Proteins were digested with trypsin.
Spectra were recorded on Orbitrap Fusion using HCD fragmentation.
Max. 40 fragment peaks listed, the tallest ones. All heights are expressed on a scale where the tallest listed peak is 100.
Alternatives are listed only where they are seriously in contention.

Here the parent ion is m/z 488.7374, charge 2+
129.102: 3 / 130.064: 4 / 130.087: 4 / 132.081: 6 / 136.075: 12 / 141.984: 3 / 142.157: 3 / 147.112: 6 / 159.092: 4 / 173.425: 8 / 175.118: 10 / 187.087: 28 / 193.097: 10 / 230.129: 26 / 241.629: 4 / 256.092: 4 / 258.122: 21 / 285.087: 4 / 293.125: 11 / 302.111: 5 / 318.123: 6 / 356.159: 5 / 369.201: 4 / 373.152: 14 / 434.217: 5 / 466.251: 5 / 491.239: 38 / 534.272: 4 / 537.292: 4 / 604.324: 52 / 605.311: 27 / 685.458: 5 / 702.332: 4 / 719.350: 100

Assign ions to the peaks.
[(159.09, "imm(W)"), (175.12, "y1"), (230.13, "a2"), (258.12, "b2"), (302.11, "internal WD"), (318.12, "y2-NH3"), (373.15, "b3"), (434.22, "y3"), (491.24, "y4"), (604.32, "y5"), (702.33, "y6-NH3"), (719.35, "y6")]

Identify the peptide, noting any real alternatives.
1) AWDLGVC(+57.02)R (firm)